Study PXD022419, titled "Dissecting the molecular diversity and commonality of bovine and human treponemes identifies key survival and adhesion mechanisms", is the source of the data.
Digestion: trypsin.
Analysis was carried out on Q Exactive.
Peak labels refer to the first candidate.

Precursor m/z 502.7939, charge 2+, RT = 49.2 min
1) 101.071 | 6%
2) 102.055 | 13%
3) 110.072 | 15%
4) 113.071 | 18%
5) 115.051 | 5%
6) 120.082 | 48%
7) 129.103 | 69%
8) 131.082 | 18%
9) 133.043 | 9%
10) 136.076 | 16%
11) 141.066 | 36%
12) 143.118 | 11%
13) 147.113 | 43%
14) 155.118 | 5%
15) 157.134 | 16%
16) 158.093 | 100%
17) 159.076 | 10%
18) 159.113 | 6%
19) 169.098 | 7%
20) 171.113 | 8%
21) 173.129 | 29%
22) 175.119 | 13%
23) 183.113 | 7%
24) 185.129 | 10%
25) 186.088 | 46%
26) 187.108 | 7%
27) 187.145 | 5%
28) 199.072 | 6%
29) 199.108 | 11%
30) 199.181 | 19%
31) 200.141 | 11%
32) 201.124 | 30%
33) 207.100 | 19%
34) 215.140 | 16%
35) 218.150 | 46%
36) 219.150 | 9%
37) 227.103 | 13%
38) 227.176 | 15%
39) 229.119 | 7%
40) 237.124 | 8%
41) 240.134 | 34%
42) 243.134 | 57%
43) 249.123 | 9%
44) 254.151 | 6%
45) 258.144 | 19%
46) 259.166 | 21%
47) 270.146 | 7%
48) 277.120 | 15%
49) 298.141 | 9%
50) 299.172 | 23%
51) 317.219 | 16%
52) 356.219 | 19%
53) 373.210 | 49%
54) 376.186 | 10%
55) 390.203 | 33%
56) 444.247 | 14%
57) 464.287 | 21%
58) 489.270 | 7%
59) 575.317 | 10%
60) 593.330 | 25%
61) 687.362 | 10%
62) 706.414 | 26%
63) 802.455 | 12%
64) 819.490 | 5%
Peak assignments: a2 (158.093); y1-18 (129.103); immonium F (120.082); b2 (186.088); y2 (218.150); y1 (147.113); internal-IEF (390.203); y2-17 (201.124); y6 (706.414); y5 (593.330); b3 (299.172); y4 (464.287); internal-IIE (356.219); y3 (317.219); immonium E (102.055); y2-18 (200.141); internal-EFV (376.186); y5-18 (575.317); internal-IEFV (489.270)
Top hit: NAIIEFVAK (confident, 99%)
Modified residues: none | Calculated monoisotopic mass: 1003.5702 Da | Precursor error: +3.0 ppm | Matched intensity: 48% | Cleavages seen: 7 of 8 | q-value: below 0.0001